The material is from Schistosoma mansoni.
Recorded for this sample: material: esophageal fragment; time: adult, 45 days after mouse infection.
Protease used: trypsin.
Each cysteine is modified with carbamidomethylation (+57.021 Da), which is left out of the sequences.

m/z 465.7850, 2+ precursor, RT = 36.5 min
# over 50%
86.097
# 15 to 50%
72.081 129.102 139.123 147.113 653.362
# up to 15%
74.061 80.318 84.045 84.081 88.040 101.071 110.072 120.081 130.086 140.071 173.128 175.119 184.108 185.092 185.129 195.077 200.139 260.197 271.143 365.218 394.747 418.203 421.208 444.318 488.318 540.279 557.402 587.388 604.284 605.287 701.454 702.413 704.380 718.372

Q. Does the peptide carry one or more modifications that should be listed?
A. Negative.

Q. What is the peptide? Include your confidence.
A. QTGSIALIK
P(correct): 99%

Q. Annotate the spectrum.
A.
ion	m/z
y(1)	147.113
y(2)	260.197
y(4)	444.318
y(5)	557.402
y(7)	701.454
y(1)-H2O	129.102
y(1)-NH3	130.086
b(6)-H2O	540.279
b(7)-H2O	653.362
a(1)	101.071
int. IA	185.129
immonium T	74.061
immonium Q-NH3	84.045
immonium K-NH3	84.081
immonium L/I	86.097

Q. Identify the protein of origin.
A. dihydropyrimidinase (A0A3Q0KUM2), residues 245 to 253; the same sequence is also encoded elsewhere (other genes: 1).

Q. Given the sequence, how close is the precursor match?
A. Calculated m/z: 465.7846; error: +0.9 ppm.

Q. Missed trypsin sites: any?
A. Zero missed sites.

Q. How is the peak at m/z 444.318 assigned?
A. The ion observed at m/z 444.318 is y(4). It represents the last 4 residues (ALIK), charge 1+.